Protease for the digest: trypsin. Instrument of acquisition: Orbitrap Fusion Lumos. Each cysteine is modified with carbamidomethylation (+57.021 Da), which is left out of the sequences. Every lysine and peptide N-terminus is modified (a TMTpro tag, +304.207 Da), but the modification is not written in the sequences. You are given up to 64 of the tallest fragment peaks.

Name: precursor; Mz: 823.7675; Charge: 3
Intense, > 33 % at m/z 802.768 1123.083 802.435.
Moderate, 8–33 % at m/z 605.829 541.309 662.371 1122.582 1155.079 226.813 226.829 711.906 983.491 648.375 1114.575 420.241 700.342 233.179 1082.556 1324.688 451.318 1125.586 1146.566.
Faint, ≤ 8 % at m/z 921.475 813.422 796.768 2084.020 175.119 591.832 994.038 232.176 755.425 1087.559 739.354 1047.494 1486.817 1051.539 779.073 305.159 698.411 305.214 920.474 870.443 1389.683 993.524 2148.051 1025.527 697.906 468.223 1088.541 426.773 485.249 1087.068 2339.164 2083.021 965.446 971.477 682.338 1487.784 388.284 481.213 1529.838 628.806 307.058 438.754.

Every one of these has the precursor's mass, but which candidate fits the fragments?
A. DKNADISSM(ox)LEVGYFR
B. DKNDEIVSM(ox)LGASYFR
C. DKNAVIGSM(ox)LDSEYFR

Selected: B, DKNDEIVSM(ox)LGASYFR.

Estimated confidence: confident
Identified fragments: 175.119 = y1; 305.159 = y2-NH3; 305.214 = whole tag; 420.241 = b1; 426.773 = b2(2+); 468.223 = y3-NH3; 485.249 = y3; 541.309 = b4(2+); 605.829 = b5(2+); 662.371 = b6(2+); 700.342 = y6; 711.906 = b7(2+); 755.425 = b8(2+); 802.435 = precursor-CH4SO(3+); 802.768 = precursor-CH4SO(3+) isotope; 813.422 = y7; 983.491 = y9-CH4SO; 1025.527 = y15(2+); 1047.494 = y9; 1082.556 = y10-CH4SO; 1146.566 = y10; 1324.688 = y12-CH4SO